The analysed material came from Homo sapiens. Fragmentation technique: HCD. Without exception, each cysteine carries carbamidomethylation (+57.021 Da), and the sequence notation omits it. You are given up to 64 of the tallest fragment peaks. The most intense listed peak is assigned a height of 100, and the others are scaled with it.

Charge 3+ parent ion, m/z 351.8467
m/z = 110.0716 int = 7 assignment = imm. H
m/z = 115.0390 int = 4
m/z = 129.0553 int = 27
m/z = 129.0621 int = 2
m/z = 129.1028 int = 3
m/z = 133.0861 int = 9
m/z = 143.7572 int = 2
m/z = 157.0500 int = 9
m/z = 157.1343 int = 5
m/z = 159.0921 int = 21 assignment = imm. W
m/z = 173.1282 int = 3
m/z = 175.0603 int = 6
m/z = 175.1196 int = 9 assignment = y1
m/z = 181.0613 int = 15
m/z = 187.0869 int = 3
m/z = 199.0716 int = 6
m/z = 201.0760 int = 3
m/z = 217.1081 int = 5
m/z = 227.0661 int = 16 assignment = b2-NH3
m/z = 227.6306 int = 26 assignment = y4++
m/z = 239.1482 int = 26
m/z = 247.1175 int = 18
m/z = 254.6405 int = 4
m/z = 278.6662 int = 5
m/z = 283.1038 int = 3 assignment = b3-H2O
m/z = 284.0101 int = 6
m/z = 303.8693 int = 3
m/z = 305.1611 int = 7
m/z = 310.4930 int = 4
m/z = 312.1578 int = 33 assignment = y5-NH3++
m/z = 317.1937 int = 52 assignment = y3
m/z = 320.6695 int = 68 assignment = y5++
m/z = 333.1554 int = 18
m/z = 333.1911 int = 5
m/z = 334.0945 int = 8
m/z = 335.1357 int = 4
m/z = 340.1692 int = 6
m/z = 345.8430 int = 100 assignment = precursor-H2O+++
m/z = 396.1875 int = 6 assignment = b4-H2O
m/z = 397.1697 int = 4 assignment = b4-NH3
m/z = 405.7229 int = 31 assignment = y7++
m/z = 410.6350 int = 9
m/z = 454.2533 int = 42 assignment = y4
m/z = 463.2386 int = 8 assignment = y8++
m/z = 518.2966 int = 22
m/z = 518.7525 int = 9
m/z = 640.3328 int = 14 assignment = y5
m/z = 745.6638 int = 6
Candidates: {"QDGLWHAAR": "near certain"}
PTMs: none; Molecular formula: C46H68N16O13; Calculated mass: 1052.5152 Da; Bond coverage: 6 of 8; Stretches of unproven order: G3-L4